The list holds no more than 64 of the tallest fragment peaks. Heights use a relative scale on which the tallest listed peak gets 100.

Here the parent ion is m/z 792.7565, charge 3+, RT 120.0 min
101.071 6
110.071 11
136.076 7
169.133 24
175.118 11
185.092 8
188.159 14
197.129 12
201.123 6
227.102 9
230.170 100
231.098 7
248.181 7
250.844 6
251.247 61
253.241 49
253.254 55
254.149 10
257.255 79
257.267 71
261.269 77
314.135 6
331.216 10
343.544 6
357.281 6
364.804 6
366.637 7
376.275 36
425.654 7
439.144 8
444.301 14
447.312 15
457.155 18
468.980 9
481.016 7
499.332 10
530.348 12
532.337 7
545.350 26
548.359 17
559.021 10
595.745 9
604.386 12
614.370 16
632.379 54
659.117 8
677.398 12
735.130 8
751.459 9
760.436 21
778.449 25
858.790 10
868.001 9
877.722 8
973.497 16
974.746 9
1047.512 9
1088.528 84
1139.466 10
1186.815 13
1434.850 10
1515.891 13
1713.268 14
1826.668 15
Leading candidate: [TMT6plex]-TLTSPEDDPVGGSLTETAK[TMT6plex]
Confidence: 0.99
Competing matches: none
Modifications: a TMT 6/10/11-plex tag on the N-terminus and a TMT 6/10/11-plex tag on K19 | Calculated mass: 2375.2473 Da | Matched intensity: 40% | Bonds covered: 11 of 18 | From protein: Dehydrogenase/reductase SDR family member 1 (MGAL_10B047795, A0A8B6FPS0) | Residues: 40-58 | Taxon: Mytilus galloprovincialis | Measured neutral mass: 2375.248 Da | Order not fixed by the main ion series: P5-D7, P9-L14
Marked peaks: whole tag = 230.17 | b8 = 1088.53 | b4 = 632.38 | y1 = 376.28 | b3 = 545.35 | y5 = 778.45 | y5-H2O = 760.44 | int(PEDD) = 457.16 | y3 = 548.36 | b4-H2O = 614.37 | b7 = 973.50 | y2 = 447.31 | b2 = 444.30 | y4 = 677.40 | y3-H2O = 530.35 | a4 = 604.39 | int(PVG) = 254.15 | b1 = 331.22 | int(SPE) = 314.14

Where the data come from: The specimen is from Mytilus galloprovincialis. Protein digestion was performed with trypsin. Data were collected on LTQ Orbitrap Elite.